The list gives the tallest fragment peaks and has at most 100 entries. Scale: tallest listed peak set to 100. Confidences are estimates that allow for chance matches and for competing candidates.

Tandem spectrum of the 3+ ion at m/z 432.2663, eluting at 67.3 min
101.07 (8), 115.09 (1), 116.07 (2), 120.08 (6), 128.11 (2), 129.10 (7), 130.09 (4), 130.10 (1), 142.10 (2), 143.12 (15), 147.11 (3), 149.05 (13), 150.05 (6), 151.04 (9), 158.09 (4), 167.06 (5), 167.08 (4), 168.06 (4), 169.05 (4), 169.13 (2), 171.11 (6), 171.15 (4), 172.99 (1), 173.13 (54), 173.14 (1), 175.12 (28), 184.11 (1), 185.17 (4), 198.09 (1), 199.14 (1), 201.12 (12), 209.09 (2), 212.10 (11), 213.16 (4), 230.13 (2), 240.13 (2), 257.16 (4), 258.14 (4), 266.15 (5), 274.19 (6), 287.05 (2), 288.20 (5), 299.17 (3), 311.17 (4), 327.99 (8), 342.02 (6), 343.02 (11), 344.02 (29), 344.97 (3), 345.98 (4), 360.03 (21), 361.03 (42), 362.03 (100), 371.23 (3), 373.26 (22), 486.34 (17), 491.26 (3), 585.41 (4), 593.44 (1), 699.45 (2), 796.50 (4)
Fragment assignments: 175.12 y1 | 274.19 y2 | 373.26 y3 | 486.34 y4 | 585.41 y5 | 699.45 y6 | 796.50 y7 | 201.12 b2 | 258.14 b3 | 371.23 b4 | 158.09 y1-NH3 | 257.16 y2-NH3 | 240.13 b3-H2O | 173.13 a2 | 299.17 internal GIQ | 311.17 internal PNV | 101.07 immonium Q
Suggested sequence: SLGIQPNVIVVR - 99%
PTMs: none | Precursor error: +0.2 ppm | Organism: Priestia megaterium | Observed mass: 1293.777 Da

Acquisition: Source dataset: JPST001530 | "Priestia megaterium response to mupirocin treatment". This sample is of Priestia megaterium NBRC 15308 = ATCC 14581 origin. Conditions of this sample: strain: NBRC 15308 (ATCC 14581). Proteolytic enzyme: trypsin. Data were collected on Q Exactive.